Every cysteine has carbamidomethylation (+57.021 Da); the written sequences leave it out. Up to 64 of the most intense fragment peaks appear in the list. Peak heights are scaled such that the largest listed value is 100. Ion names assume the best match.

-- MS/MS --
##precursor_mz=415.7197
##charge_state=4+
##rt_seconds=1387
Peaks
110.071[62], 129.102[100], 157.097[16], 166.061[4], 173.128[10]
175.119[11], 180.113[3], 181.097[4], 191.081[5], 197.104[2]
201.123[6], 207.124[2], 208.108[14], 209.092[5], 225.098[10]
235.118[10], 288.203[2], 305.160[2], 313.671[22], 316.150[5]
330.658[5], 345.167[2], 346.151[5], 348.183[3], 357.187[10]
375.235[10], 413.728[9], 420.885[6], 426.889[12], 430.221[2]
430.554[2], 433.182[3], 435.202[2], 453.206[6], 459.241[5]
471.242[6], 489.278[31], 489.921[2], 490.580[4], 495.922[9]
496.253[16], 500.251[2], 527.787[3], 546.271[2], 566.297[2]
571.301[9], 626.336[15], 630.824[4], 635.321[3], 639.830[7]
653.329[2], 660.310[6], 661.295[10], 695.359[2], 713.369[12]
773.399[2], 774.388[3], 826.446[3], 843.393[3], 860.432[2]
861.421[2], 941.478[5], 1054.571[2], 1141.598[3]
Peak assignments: 110.071 -> immonium H | 129.102 -> a2 | 157.097 -> b2 | 173.128 -> int. SL-CO | 175.119 -> y1 | 197.104 -> int. HS-CO | 201.123 -> int. SL | 207.124 -> int. PH-CO | 225.098 -> int. HS | 235.118 -> int. PH | 288.203 -> y2 | 305.160 -> y5-NH3++ | 313.671 -> y5++ | 316.150 -> int. SLD | 348.183 -> y6-H2O++ | 357.187 -> y6++ | 375.235 -> y3 | 413.728 -> y7++ | 426.889 -> y11+++ | 453.206 -> int. HSLD | 459.241 -> y12+++ | 471.242 -> y8++ | 489.278 -> y4 | 495.922 -> b14+++ | 496.253 -> b14+++ 13C | 527.787 -> y9++ | 571.301 -> y10++ | 626.336 -> y5 | 630.824 -> y11-H2O++ | 639.830 -> y11++ | 695.359 -> y6-H2O | 713.369 -> y6 | 826.446 -> y7 | 941.478 -> y8 | 1054.571 -> y9 | 1141.598 -> y10
Candidate sequences:
1) GVQPHSLDLSHNSLR	0.99
Chemical formula: C70H114N24O23
Calculated mass: 1658.8489 Da
Share of listed intensity explained: 81%
Bond coverage: 13 of 14
Taxon: Homo sapiens
Measured neutral mass: 1658.850 Da

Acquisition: This one is from Homo sapiens. Experimental condition: material: urine; clinical group: healthy; extract: protein fraction (ultrafiltration retentate, digested); fraction: fraction 7-9; method: LC-MS/MS, Q Exactive. Note that fragmentation was by HCD.